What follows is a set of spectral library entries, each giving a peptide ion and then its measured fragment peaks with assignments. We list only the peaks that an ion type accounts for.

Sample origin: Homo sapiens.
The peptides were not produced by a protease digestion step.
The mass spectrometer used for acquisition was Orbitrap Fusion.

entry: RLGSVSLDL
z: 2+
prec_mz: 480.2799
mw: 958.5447
moz: [86.096, 88.039, 132.102, 173.129, 183.113, 187.108, 201.123, 229.119, 247.129, 253.166, 291.672, 316.150, 360.213, 386.251, 396.236, 397.220, 414.246, 447.245, 485.319, 513.315, 572.352, 582.336, 600.347, 685.435, 695.421, 713.430, 810.447, 811.432, 828.457, 959.553]
rel: [406, 29, 240, 59, 12, 24, 116, 82, 247, 12, 10, 50, 19, 16, 11, 12, 63, 21, 96, 176, 96, 162, 308, 255, 40, 480, 23, 17, 1000, 163]
label: ["immonium L/I", "immonium D", "y1", "int. SL-CO", "int. SL-H2O", "int. SV", "int. SL", "y2-H2O", "y2", "b2-NH3", "b6-H2O 2+", "int. SLD", "y3", "a4", "b4-H2O", "b4-NH3", "b4", "y4", "a5", "b5", "a6", "b6-H2O", "b6", "a7", "b7-H2O", "b7", "b8-H2O", "b8-NH3", "b8", "prec"]
Probability: 99%

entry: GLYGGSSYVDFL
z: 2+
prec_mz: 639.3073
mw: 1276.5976
moz: [120.081, 132.102, 136.075, 143.118, 171.113, 221.092, 235.108, 263.103, 278.113, 279.170, 334.175, 376.188, 394.197, 420.223, 448.217, 493.267, 604.271, 622.285, 767.335, 785.346, 866.403, 884.416, 944.435, 999.442, 1128.500, 1146.509]
rel: [778, 289, 475, 126, 47, 76, 186, 181, 57, 324, 67, 58, 149, 59, 71, 52, 57, 74, 151, 237, 113, 270, 209, 1000, 100, 717]
label: ["immonium F", "y1", "immonium Y", "a2", "b2", "int. YG", "int. DF-CO", "int. DF", "int. YGG", "y2", "b3", "y3-H2O", "y3", "a5", "b5", "y4", "b7-H2O", "b7", "b8-H2O", "b8", "b9-H2O", "b9", "y9", "b10", "b11-H2O", "b11"]
Probability: 99%

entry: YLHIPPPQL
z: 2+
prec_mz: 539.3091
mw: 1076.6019
moz: [86.097, 110.071, 132.102, 136.076, 249.161, 340.187, 357.213, 414.214, 420.225, 454.266, 527.298, 530.793, 551.319, 624.350, 721.402, 818.455, 918.520, 946.510, 1077.609]
rel: [333, 80, 86, 296, 24, 34, 36, 103, 42, 35, 105, 94, 80, 169, 251, 82, 53, 434, 1000]
label: ["immonium L/I", "immonium H", "y1", "immonium Y", "a2", "y3-NH3", "y3", "b3", "int. PPPQ", "y4", "b4", "prec-NH3 2+", "y5", "b5", "b6", "b7", "a8", "b8", "prec"]
Probability: 99%

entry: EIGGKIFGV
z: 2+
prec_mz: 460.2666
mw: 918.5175
moz: [84.081, 86.096, 102.055, 115.050, 118.086, 120.081, 157.097, 175.108, 186.124, 205.097, 215.139, 225.123, 233.165, 243.134, 243.146, 261.160, 282.145, 322.177, 339.166, 356.230, 435.260, 446.277, 467.261, 563.352, 580.345, 620.377, 677.399, 727.414, 745.421, 784.435, 790.478, 919.526]
rel: [124, 260, 52, 12, 151, 154, 18, 261, 44, 34, 397, 118, 28, 69, 95, 20, 28, 125, 11, 216, 27, 23, 44, 60, 235, 66, 1000, 386, 18, 337, 24, 248]
label: ["immonium K-NH3", "immonium L/I", "a1", "int. GG", "y1", "immonium F", "y2-H2O", "y2", "int. GK", "int. FG", "a2", "b2-H2O", "int. IF-CO", "b2", "int. GGK", "int. IF", "b3-H2O", "y3", "b4-H2O", "int. IGGK", "y4", "int. GKIF", "b5-H2O", "y5", "b6-H2O", "y6", "y7", "b7-H2O", "b7", "b8-H2O", "y8", "prec"]
Probability: 99%

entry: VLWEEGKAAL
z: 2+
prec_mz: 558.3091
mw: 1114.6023
moz: [84.081, 86.097, 132.102, 159.092, 185.165, 186.124, 203.139, 213.160, 300.171, 315.167, 316.129, 386.205, 399.240, 402.271, 457.242, 459.292, 508.774, 528.283, 570.325, 588.335, 699.368, 717.376, 842.436, 885.452, 903.457, 913.477, 984.515, 1016.542, 1115.612]
rel: [35, 149, 55, 122, 116, 27, 13, 72, 13, 12, 25, 10, 17, 13, 18, 40, 13, 13, 13, 62, 27, 94, 11, 12, 401, 53, 148, 14, 1000]
label: ["immonium K-NH3", "immonium L/I", "y1", "immonium W", "a2", "int. GK", "y2", "b2", "int. LW", "int. EGK", "int. WE", "int. EGKA", "b3", "y4", "b8 2+", "y5", "y9 2+", "b4", "y6-H2O", "y6", "y7-H2O", "y7", "b7", "y8-H2O", "y8", "b8", "b9", "y9", "prec"]
Probability: 99%